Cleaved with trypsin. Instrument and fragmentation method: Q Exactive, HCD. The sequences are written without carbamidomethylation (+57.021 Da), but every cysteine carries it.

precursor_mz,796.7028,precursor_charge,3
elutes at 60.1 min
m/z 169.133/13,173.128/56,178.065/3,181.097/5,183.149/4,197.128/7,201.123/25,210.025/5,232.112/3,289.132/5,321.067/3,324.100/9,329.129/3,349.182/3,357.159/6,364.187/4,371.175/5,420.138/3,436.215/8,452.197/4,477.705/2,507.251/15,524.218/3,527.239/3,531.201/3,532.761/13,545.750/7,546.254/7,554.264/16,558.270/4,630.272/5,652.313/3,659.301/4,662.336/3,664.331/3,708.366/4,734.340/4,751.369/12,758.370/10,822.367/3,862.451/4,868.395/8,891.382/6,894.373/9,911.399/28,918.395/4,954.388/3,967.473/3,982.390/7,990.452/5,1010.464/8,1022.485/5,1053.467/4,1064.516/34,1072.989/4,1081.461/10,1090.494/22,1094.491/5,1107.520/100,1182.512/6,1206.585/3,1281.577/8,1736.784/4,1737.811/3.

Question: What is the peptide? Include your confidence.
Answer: TVYCKPICCVPVCSR[Deamidated]ASSSR
Reliability: 0.90

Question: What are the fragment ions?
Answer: y3 (349.18); y4 (436.22); y5 (507.25); y6 (664.33); y7 (751.37); y8 (911.40); y9 (1010.46); y10 (1107.52); y10^2 (554.26); y11 (1206.59); y15 (1736.78); y18^2 (1094.49); b2 (201.12); b3 (364.19); b4 (524.22); b5 (652.31); b7 (862.45); b8 (1022.49); b9 (1182.51); b10 (1281.58); y7-NH3 (734.34); y8-NH3 (894.37); y10-NH3 (1090.49); y10-NH3^2 (545.75); a2 (173.13); int. VP-CO (169.13); int. VP (197.13); int. CK (289.13); int. CC (321.07); int. YC (324.10); int. CVP (357.16); int. PIC (371.18); int. CCV (420.14); int. YCK (452.20); int. PICCV (630.27); y10-NH3^2 M+1 (546.25)

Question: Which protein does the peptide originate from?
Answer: Keratin-associated protein 10-11 (KRTAP10-11, P60412), residues 196 to 215.

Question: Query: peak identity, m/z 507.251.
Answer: m/z 507.251 is y5: the last 5 residues (ASSSR), charge 1+.